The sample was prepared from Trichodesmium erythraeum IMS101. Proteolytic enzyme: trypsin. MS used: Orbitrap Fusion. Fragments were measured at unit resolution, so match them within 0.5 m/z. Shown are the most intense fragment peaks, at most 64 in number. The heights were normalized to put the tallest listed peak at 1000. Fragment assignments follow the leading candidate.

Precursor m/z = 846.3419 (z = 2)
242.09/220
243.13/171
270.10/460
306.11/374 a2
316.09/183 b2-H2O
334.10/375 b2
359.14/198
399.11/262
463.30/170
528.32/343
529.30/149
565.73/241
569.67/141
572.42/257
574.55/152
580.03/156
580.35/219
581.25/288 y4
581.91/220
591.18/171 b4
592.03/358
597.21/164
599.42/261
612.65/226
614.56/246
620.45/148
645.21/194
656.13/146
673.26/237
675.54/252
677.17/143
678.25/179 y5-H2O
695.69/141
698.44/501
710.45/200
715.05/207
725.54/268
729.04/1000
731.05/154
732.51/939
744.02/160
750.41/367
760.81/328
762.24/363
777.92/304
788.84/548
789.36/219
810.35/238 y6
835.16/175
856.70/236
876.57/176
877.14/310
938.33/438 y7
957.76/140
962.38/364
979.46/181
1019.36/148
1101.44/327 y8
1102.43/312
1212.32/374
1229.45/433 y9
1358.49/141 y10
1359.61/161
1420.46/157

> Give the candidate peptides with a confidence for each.
M(ox)WEQYQNDYENR
Match confidence: 0.99

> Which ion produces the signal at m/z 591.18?
m/z 591.18 is identified as b4, representing the first 4 residues (MWEQ), charge 1+.

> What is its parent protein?
Protein serine/threonine phosphatase (Tery_3509, Q10YS5), residues 299 to 310.

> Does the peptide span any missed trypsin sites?
No, none.

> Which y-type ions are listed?
y4, y6, y7, y8, y9 and y10.